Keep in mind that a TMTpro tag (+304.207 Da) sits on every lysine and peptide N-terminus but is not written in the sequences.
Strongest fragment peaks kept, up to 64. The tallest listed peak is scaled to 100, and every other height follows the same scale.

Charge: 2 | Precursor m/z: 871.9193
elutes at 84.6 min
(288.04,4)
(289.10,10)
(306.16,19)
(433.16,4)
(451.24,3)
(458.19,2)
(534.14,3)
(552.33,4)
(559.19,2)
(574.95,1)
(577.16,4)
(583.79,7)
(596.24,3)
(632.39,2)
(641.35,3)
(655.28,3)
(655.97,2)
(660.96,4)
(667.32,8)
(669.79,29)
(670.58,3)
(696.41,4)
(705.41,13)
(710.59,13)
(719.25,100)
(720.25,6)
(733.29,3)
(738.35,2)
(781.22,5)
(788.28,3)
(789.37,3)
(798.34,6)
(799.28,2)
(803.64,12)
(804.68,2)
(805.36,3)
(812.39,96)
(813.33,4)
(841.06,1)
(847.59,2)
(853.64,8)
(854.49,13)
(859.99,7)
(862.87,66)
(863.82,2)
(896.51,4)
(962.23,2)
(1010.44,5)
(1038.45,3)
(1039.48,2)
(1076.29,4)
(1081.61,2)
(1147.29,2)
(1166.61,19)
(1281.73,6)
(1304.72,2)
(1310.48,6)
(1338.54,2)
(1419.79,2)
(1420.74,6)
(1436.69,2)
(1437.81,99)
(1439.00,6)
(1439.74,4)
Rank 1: QYANDNGVDGVWT (99%)
Theoretical neutral mass: 1741.8232 Da; Bonds covered: 9 of 12; Organism: Streptococcus sp.; Neutral mass: 1741.824 Da; Peptide ends: one end was not made by the enzyme; Order taken from the database: N4-D5, G7-V8, W12-T13
Explained peaks:
y2-17: 289.10
y2: 306.16
b1: 433.16
y5-18: 559.19
y5: 577.16
b2: 596.24
b3: 667.32
y7: 733.29
y8: 847.59
precursor-18^2: 862.87
b5: 896.51
b6: 1010.44
b8: 1166.61
b9: 1281.73
y12: 1310.48
b10: 1338.54
b11-18: 1419.79
b11-17: 1420.74
b11: 1437.81
b11 13C: 1439.00

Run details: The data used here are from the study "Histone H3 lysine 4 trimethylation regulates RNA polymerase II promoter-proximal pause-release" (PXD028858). Origin (species): Mus musculus. The enzyme used for digestion was trypsin. Mass spectrometer: Orbitrap Fusion Lumos. Fragmentation method: CID. The fragment scans are low resolution (about ±0.5 m/z).